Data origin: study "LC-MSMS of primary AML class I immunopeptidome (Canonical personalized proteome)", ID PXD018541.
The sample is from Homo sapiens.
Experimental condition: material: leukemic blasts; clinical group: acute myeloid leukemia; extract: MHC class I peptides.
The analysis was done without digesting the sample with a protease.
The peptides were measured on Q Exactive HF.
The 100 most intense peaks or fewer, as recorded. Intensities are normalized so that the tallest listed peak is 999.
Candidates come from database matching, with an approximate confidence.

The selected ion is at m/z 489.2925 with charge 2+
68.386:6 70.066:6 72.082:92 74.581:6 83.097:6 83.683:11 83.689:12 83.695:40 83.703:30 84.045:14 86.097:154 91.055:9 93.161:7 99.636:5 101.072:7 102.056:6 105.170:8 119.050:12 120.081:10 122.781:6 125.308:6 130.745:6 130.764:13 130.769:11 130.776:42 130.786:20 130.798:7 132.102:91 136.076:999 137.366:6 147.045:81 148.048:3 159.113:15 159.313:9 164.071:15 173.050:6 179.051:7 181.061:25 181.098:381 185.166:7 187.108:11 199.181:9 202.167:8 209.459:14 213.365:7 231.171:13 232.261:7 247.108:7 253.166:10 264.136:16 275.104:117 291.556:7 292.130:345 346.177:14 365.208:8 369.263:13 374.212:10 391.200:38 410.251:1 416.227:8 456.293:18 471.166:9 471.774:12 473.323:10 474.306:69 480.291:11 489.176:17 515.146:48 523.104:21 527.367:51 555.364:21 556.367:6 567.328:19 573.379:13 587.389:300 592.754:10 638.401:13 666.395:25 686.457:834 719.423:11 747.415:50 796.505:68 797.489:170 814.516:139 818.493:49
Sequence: YQVLRSVL - 0.99
Chemical formula: C45H76N12O12 | Mass error: -0.1 ppm | Bonds covered: 6 of 7 | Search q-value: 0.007 | Protein match: Nucleolar protein 6 (NOL6, Q9H6R4) | Position in protein: 372-379 | Taxon: Homo sapiens | Neutral mass: 976.570 Da | Order not shown by the fragments: R5-S6
Interpreted peaks: imm V at 72.082, imm Q-NH3 at 84.045, imm L/I at 86.097, imm Q at 101.072, y1 at 132.102, imm Y at 136.076, internal-SV-CO at 159.113, internal-SV at 187.108, y2 at 231.171, a2 at 264.136, b2-NH3 at 275.104, b2 at 292.130, b6-H2O²⁺ at 365.208, internal-VLR at 369.263, b6²⁺ at 374.212, b3 at 391.200, y4-H2O at 456.293, y4 at 474.306, p-H2O²⁺ at 480.291, y5 at 587.389, y6 at 686.457, a6 at 719.423, b6 at 747.415, y7-H2O at 796.505, y7-NH3 at 797.489, y7 at 814.516